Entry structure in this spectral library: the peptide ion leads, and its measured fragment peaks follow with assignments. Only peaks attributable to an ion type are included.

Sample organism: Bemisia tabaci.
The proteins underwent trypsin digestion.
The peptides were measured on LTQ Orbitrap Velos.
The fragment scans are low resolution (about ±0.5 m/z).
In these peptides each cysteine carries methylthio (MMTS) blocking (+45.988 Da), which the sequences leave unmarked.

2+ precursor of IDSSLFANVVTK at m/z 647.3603
(229.13,59) (b2)
(316.14,25) (b3)
(488.31,55) (a5)
(498.26,103) (b5-H2O)
(516.24,224) (b5)
(517.20,32) (b5 iso1)
(560.27,210) (y5)
(561.28,46) (y5 iso1)
(631.34,423) (y6)
(632.41,103) (y6 iso1)
(638.43,750) (prec-H2O²⁺)
(663.39,64) (b6)
(716.35,44) (b7-H2O)
(734.33,59) (b7)
(778.41,1000) (y7)
(779.42,269) (y7 iso1)
(848.34,36) (b8)
(891.47,203) (y8)
(892.51,61) (y8 iso1)
(930.36,21) (b9-NH3)
(947.37,50) (b9)
(978.45,63) (y9)
(979.50,24) (y9 iso1)
(1028.47,30) (b10-H2O)
(1046.45,92) (b10)
(1047.44,31) (b10 iso1)
(1065.42,267) (y10)
(1066.41,64) (y10 iso1)
Certainty: strong, 90%

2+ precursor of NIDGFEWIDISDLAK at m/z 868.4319
(533.30,255) (y5)
(547.32,178) (b5)
(646.41,277) (y6)
(659.31,115) (b6-NH3)
(676.32,191) (b6)
(761.44,822) (y7)
(762.45,112) (y7 iso1)
(844.16,96) (b7-H2O)
(845.36,368) (b7-NH3)
(859.52,73) (prec-H2O²⁺)
(874.44,196) (y8)
(957.39,103) (b8-H2O)
(958.39,178) (b8-NH3)
(959.44,66) (b8-NH3 iso1)
(975.35,368) (b8)
(976.46,142) (b8 iso1)
(1060.46,1000) (y9)
(1061.43,255) (y9 iso1)
(1090.45,235) (b9)
(1171.53,91) (y10-H2O)
(1186.55,145) (b10-NH3)
(1189.51,810) (y10)
(1190.53,135) (y10 iso1)
(1203.43,189) (b10)
(1290.44,148) (b11)
(1336.55,147) (y11)
(1393.55,242) (y12)
(1508.54,638) (y13)
(1509.63,239) (y13 iso1)
(1589.62,71) (b14)
Certainty: very strong, 99%